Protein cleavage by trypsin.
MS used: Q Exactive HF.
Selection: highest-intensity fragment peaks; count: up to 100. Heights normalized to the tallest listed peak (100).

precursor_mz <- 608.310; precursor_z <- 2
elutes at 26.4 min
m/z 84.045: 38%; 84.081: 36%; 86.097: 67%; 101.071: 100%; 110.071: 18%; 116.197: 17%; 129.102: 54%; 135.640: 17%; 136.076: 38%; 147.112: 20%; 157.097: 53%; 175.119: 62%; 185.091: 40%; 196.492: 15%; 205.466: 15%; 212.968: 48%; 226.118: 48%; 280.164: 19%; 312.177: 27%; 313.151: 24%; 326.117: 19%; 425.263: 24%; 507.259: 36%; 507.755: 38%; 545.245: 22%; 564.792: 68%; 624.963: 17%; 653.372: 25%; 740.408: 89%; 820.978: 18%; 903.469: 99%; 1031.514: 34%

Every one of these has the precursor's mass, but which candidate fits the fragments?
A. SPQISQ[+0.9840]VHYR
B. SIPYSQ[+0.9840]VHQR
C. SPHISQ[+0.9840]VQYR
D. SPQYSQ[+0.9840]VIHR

Candidate D: SPQYSQ[+0.9840]VIHR. b and y ions with a match: 6 for A, 2 for B, 4 for C and 10 for D.

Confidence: fairly high, 95%
What each peak is: y_1 (175.12), y_2 (312.18), y_3 (425.26), y_5 (653.37), y_6 (740.41), y_7 (903.47), y_8 (1031.51), y_9^2+ (564.79), b_2 (185.09), b_3 (313.15), y_8-H2O^2+ (507.26), y_8-NH3^2+ (507.76), a_2 (157.10), PQ internal (226.12), imm(Q-NH3) (84.05), imm(L/I) (86.10), imm(Q) (101.07), imm(H) (110.07), imm(Y) (136.08)